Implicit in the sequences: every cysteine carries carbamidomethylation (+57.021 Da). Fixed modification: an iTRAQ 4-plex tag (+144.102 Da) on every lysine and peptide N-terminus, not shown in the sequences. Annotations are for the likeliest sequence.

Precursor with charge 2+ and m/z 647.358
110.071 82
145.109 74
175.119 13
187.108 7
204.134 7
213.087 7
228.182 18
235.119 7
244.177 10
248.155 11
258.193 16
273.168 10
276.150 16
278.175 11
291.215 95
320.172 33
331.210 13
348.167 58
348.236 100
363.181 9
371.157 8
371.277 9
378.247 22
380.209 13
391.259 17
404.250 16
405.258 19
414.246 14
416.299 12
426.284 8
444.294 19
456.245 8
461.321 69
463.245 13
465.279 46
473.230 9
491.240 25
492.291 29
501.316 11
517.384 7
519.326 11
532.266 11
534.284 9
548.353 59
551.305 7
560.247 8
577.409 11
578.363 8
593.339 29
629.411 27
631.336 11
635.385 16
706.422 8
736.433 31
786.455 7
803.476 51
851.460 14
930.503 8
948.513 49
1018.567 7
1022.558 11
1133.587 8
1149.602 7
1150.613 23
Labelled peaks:
m/z 291.215: y(1)
m/z 405.258: y(2)
m/z 492.291: y(3)
m/z 593.339: y(4)
m/z 706.422: y(5)
m/z 803.476: y(6)
m/z 1018.567: y(8)
m/z 276.150: b(1)
m/z 363.181: b(2)
m/z 491.240: b(3)
m/z 786.455: y(6)-NH3
m/z 473.230: b(3)-H2O
m/z 248.155: a(1)
m/z 463.245: a(3)
m/z 145.109: whole tag
Rank 1: MSQPLTSNK
Confidence: 99%
Modifications: only the fixed ones | Intensity explained: 29% | Source protein: SPATA31 subfamily H member 1 (Spata31h1, A0A1W2P6U8) | Location: 246-254 | Protein's organism: Mus musculus

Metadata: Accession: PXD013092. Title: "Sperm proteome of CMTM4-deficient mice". Source species: Mus musculus. Experimental condition: material: sperm; itraq mix: Cmtm4 knockout and wild type. The protease here was trypsin. The instrument was Q Exactive.